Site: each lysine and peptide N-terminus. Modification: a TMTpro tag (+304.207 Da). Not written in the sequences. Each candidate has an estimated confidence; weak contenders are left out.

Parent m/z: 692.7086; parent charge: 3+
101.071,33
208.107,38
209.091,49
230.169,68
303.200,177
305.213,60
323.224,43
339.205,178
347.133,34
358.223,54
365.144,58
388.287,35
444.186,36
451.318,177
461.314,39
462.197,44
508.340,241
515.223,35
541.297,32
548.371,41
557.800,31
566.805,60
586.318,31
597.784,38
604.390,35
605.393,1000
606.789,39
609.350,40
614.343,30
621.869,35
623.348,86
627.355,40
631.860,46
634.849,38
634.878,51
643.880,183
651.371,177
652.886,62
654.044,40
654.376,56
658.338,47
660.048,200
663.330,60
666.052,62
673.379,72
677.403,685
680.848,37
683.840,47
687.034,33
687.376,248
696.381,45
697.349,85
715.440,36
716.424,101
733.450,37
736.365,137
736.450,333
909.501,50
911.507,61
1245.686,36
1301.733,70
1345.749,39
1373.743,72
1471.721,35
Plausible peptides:
#1 RFS(+79.97)PPSSSLQPGK: secure
Modified residues: phosphorylation on S3
Calculated monoisotopic mass: 2075.1062 Da
Residues whose order the peaks leave open: F2-S3, P4-L9
Fragment matches: 101.071 [imm Q]; 303.200 [y(3) 2+]; 305.213 [whole tag]; 339.205 [b(3)-H3PO4 2+]; 451.318 [y(1)]; 461.314 [b(1)]; 508.340 [y(2)]; 566.805 [b(8)-H3PO4 2+]; 605.393 [y(3)]; 606.789 [b(8)-H2O 2+]; 623.348 [b(9)-H3PO4 2+]; 651.371 [y(10) 2+]; 660.048 [prec-H3PO4 3+]; 663.330 [b(9)-H2O 2+]; 677.403 [b(3)-H3PO4]; 687.034 [prec-NH3 3+]; 687.376 [b(10)-H3PO4 2+]; 715.440 [y(4)-H2O]; 716.424 [y(4)-NH3]; 733.450 [y(4)]; 736.365 [b(10) 2+]; 1245.686 [b(9)-H3PO4]; 1301.733 [y(10)]; 1373.743 [b(10)-H3PO4]; 1471.721 [b(10)]

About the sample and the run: The sample: fraction: 1. The protein sample was treated with trypsin for digestion. Fragmentation technique: HCD.